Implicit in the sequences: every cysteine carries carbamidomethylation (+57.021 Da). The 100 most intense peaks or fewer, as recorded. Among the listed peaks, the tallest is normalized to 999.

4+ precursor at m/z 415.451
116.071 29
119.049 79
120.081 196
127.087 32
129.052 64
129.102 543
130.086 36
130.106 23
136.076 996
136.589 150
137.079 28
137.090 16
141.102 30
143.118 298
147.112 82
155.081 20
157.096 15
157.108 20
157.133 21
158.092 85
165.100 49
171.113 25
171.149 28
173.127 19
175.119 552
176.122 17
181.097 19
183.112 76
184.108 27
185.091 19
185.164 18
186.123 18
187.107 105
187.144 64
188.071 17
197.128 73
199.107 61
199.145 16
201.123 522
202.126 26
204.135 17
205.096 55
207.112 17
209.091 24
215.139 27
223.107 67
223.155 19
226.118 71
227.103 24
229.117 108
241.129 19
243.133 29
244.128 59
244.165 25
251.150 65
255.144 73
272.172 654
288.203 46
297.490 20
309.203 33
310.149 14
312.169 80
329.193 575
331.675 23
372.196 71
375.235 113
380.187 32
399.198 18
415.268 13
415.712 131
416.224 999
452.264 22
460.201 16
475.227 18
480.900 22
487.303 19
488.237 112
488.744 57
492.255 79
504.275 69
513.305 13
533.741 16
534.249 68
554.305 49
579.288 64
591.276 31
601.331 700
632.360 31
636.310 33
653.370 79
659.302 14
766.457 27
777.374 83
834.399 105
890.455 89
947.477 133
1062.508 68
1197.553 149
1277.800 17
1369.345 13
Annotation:
136.589,y2^2+
137.090,y2^2+ isotope
157.108,y1-H2O
158.092,y1-NH3
175.119,y1
176.122,y1 isotope
184.108,b3^2+
255.144,y2-NH3
272.172,y2
601.331,y5
Possible peptides:
  KHTEESAQM(+15.99)VETPR, probability 90%
Mods: oxidation on M9
Chemical formula: C67H111N21O26S
Calculated mass: 1657.7730 Da
Matched intensity: 22%
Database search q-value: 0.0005
From protein: Expressed sequence AA415398 (Frg2f1, Q6P3A2)
Taxon: Mus musculus
Measured neutral mass: 1657.775 Da

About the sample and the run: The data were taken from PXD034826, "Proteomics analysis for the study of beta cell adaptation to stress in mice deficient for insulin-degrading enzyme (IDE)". The sample originates from Mus musculus. Experimental condition: strain: NOD; material: pancreatic islets. The digestion used trypsin. Measured on timsTOF. Peaks come from MaxQuant's processed lists, in which most multiply charged fragments are given as 1+.